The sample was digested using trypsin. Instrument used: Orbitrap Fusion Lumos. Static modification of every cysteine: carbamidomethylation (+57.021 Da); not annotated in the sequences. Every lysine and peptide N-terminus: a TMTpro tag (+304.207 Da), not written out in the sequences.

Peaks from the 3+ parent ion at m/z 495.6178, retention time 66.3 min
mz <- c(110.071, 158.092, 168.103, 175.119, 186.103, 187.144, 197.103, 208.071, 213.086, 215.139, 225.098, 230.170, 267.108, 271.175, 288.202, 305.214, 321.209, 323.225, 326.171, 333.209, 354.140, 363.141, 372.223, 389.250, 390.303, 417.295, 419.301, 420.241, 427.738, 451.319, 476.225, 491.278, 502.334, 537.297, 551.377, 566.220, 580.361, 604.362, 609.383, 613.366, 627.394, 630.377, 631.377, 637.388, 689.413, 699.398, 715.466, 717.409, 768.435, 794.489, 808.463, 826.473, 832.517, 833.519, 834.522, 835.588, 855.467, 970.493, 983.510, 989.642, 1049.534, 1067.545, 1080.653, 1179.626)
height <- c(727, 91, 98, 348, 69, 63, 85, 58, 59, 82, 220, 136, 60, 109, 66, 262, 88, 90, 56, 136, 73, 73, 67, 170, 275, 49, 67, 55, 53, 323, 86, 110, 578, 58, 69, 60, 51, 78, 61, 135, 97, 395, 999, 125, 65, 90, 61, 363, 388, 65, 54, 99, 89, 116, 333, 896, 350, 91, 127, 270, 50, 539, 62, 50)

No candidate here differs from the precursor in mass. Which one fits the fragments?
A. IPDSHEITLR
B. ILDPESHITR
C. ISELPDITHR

Candidate A, IPDSHEITLR. A count of matched b and y ions gives 13 for A, 3 for B and 2 for C.

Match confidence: 0.99
Peak assignments: 110.071: imm. H | 158.092: y1-17 | 175.119: y1 | 187.144: internal IT-28 | 197.103: internal SH-28 | 213.086: internal PD | 215.139: internal IT | 225.098: internal SH | 267.108: internal HE | 271.175: y2-17 | 288.202: y2 | 305.214: intact tag | 354.140: internal SHE | 372.223: y3-17 | 389.250: y3 | 390.303: a1 | 427.738: b5^2+ | 502.334: y4 | 566.220: internal PDSHE | 613.366: y5-18 | 630.377: b3 | 631.377: y5 | 689.413: a4 | 699.398: b4-18 | 717.409: b4 | 768.435: y6 | 855.467: y7 | 970.493: y8 | 983.510: b6 | 1049.534: y9-18 | 1067.545: y9 | 1179.626: b8-18